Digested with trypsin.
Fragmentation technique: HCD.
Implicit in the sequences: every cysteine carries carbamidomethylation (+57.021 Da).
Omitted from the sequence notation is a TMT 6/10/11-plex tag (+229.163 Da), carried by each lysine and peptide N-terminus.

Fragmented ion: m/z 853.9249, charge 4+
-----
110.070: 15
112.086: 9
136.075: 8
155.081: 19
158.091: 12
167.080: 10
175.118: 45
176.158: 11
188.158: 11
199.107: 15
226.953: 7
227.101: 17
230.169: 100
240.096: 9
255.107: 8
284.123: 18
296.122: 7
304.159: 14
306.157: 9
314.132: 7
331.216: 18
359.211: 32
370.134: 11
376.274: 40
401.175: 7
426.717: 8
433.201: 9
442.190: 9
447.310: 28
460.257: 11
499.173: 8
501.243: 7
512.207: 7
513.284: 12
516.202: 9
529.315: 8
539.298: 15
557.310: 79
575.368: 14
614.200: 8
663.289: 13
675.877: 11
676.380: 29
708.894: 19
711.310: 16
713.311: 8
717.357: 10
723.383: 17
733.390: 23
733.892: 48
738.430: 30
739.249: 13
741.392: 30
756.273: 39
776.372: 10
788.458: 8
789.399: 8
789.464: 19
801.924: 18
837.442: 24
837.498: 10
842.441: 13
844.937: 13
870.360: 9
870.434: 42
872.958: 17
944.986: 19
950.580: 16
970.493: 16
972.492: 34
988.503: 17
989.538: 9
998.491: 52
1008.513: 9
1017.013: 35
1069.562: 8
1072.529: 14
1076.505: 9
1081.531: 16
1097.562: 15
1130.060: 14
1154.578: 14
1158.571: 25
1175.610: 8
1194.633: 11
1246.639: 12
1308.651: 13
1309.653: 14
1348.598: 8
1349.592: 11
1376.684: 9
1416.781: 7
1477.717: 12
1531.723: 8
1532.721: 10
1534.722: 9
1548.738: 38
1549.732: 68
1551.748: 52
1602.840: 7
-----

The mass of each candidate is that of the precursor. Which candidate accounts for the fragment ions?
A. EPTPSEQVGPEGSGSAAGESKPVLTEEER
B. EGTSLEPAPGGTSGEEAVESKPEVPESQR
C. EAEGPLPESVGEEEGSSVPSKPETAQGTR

Candidate A, EPTPSEQVGPEGSGSAAGESKPVLTEEER.

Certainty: 99%
Fragment assignments:
- y1, 175.12
- y2, 304.16
- y3, 433.20
- y5, 663.29
- y6, 776.37
- y8, 972.49
- y10, 1416.78
- y10++, 708.89
- y12, 1602.84
- y12++, 801.92
- y13++, 837.44
- y14++, 872.96
- y16++, 944.99
- y17++, 988.50
- y18++, 1017.01
- y19++, 1081.53
- y20++, 1130.06
- y21++, 1158.57
- b1, 359.21
- b3, 557.31
- b5, 741.39
- b6, 870.43
- b7, 998.49
- b8, 1097.56
- b9, 1154.58
- y1-NH3, 158.09
- y19-H2O++, 1072.53
- b3-H2O, 539.30
- b5-H2O, 723.38
- a1, 331.22
- a3, 529.32
- a6, 842.44
- a7, 970.49
- a8, 1069.56
- GPE internal, 284.12
- PSE-H2O internal, 296.12
- PSE internal, 314.13
- PSEQ internal, 442.19
- R-NH3 immonium, 112.09
- cleaved tag, 230.17